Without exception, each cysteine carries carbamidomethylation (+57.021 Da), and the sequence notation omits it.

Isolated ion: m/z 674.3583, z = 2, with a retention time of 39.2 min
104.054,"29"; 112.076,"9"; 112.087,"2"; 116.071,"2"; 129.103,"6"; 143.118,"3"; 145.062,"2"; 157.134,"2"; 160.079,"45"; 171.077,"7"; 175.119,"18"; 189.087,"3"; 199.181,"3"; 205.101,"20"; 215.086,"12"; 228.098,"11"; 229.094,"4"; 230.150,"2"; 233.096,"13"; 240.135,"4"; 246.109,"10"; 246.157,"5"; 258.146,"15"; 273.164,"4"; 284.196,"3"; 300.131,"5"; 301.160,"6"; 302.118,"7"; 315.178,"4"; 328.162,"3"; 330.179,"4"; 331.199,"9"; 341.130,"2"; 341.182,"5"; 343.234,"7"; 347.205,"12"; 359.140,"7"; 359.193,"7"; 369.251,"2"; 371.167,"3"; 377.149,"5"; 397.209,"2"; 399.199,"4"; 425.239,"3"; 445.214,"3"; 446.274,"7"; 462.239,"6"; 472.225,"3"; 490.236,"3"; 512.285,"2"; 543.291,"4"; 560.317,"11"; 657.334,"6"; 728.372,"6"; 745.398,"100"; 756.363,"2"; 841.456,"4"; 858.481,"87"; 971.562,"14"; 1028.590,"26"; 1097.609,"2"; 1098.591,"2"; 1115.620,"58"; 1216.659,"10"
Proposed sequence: MTSGLLANNVTAR
How sure: firm
Competing matches: nothing close
PTMs: none | Calculated monoisotopic mass: 1346.6976 Da | Share of listed intensity explained: 82% | Bond coverage: 11 of 12 | From protein: Outer membrane protein beta-barrel domain-containing protein (HMPREF9195_01888, A0AA87NTM2) | Location: 226-238 | Residues whose order the peaks leave open: A7-N8
Peak labels: y1 = 175.12 | y2 = 246.16 | y3 = 347.21 | y4 = 446.27 | y5 = 560.32 | y7 = 745.40 | y8 = 858.48 | y9 = 971.56 | y10 = 1028.59 | y11 = 1115.62 | y12 = 1216.66 | b2 = 233.10 | b4 = 377.15 | b5 = 490.24 | y3-17 = 330.18 | y5-17 = 543.29 | y6-17 = 657.33 | y7-17 = 728.37 | y8-17 = 841.46 | y11-18 = 1097.61 | y11-17 = 1098.59 | b2-18 = 215.09 | b3-18 = 302.12 | b4-18 = 359.14 | b5-18 = 472.23 | a2 = 205.10 | a5 = 462.24 | SG internal = 145.06 | TS-18 internal = 171.08 | TS internal = 189.09 | TSG-18 internal = 228.10 | NN internal = 229.09 | SGL-18 internal = 240.14 | TSG internal = 246.11 | SGL internal = 258.15 | GLL internal = 284.20 | ANN internal = 300.13 | NNV internal = 328.16 | TSGL internal = 359.19 | ANNV internal = 399.20 | imm. M = 104.05 | imm. R-17 = 112.09

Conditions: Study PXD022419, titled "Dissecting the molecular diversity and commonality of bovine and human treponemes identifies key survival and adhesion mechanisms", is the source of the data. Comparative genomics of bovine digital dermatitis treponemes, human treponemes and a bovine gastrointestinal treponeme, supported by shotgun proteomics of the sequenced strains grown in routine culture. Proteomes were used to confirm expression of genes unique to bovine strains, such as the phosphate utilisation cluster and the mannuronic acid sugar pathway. Recorded for this sample: material: cell pellet. The proteins underwent trypsin digestion. Instrument used: Q Exactive.